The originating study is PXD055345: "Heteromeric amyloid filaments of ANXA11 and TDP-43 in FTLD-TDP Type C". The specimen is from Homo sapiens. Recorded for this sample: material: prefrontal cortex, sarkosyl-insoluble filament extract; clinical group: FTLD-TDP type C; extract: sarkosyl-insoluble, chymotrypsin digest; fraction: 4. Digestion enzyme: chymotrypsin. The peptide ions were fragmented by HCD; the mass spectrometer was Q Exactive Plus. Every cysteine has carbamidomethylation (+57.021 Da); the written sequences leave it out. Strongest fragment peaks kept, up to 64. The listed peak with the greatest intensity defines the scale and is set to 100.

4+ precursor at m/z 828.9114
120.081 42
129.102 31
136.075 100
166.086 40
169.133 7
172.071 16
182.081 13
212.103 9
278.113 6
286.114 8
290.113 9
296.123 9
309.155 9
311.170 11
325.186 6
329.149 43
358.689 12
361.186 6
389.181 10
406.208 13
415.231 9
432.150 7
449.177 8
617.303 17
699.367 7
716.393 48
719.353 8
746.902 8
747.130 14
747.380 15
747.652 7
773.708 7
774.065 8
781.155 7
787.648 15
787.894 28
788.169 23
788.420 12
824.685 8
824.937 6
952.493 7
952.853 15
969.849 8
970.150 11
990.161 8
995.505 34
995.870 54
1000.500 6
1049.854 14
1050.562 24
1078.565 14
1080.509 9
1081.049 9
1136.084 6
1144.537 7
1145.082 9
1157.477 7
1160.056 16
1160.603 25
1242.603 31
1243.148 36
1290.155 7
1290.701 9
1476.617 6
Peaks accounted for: 166.086 -> y1 | 329.149 -> y2 | 1080.509 -> y18++ | 1144.537 -> y19++ | 1242.603 -> y21++ | 406.208 -> b3 | 617.303 -> b5 | 309.155 -> b5++ | 358.689 -> b6++ | 415.231 -> b7++ | 1000.500 -> b17++ | 952.493 -> b25+++ | 995.505 -> b26+++ | 1049.854 -> b27+++ | 389.181 -> b3-NH3 | 311.170 -> internal-PNV | 325.186 -> internal-PVQ | 120.081 -> Imm-F | 136.075 -> Imm-Y
Sequences that fit:
- KYNPNVLPVQCTGKRDEDKDKVGNVEYF, probability 0.90
Mods: only the fixed ones | Backbone bonds with an ion: 10 of 27 | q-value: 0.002 | Precursor neutral mass: 3311.616 Da | Termini: one end was not made by the enzyme | Order taken from the database: K1-N3, P4-N5, P8-V9, C11-E17, D18-V25